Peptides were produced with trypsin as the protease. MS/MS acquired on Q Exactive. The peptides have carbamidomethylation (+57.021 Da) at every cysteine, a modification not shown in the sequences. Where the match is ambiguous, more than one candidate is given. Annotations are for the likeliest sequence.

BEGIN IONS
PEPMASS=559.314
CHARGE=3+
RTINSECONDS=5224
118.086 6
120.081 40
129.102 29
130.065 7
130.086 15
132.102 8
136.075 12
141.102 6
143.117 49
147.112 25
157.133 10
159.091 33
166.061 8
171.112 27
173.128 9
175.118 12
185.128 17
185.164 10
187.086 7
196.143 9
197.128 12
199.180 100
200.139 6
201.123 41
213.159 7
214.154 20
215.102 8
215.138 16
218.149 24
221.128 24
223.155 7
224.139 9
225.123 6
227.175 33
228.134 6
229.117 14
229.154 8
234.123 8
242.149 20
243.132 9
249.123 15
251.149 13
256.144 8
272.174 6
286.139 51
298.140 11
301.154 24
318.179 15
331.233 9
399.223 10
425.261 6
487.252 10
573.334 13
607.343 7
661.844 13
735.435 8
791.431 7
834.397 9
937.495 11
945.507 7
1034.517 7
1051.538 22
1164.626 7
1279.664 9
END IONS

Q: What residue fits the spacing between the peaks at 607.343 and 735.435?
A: The spacing of 128.092 matches lysine (K), whose residue mass is 128.095.

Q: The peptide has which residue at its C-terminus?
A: Lysine, K.

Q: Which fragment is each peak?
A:
* 147.112 = y1 +K
* 218.149 = y2 +A
* 331.233 = y3 +I
* 607.343 = y5 +FE
* 735.435 = y6 +K
* 937.495 = y8 +SD
* 1051.538 = y9 +N
* 1164.626 = y10 +I
* 227.175 = b2 +II
* 129.102 = y1-18
* 130.086 = y1-17
* 200.139 = y2-18
* 201.123 = y2-17
* 1034.517 = y9-17
* 199.180 = a2
* 286.139 = internal AVD
* 399.223 = internal IAVD
* 120.081 = Imm-F

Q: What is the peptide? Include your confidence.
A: IIAVDINSDKFEIAK
Match probability: 0.99

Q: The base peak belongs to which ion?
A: The signal at m/z 199.180 is annotated a2: the first 2 residues (II), charge 1+, minus CO.

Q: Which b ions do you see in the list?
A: b2.